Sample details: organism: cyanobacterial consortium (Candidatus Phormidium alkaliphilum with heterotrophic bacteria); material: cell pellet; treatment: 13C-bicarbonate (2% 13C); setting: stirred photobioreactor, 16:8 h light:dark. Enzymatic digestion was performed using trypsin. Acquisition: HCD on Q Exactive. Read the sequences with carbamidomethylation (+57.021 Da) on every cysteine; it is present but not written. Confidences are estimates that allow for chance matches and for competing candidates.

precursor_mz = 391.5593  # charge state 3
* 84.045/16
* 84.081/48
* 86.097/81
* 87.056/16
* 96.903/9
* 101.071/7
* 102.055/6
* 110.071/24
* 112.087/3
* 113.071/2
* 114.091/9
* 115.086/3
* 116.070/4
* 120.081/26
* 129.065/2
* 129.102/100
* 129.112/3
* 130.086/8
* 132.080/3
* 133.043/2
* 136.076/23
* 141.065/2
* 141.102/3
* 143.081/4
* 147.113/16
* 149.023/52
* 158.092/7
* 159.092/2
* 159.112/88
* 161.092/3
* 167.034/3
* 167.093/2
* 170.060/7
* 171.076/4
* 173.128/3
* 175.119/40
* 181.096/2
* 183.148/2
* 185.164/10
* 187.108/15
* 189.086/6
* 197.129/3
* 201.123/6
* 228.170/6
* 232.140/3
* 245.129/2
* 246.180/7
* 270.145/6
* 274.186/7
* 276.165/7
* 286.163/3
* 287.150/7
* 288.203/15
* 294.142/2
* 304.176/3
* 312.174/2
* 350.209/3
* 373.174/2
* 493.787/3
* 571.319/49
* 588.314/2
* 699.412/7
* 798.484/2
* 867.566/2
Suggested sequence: SVSTVKPLADR
Reliability: 95%
Chemical formula: C50H89N15O17
Calculated monoisotopic mass: 1171.6561 Da
Mass error: -0.0 ppm
Cleavage: one end was not made by the enzyme
Annotation: 84.081 is imm K-17, 86.097 is imm L/I, 112.087 is imm R-17, 129.112 is imm R, 158.092 is y1-17, 159.112 is a2, 175.119 is y1, 181.096 is y3^2, 187.108 is b2, 286.163 is y5^2, 350.209 is b7^2, 493.787 is y9^2, 571.319 is y5, 699.412 is b7, 798.484 is y7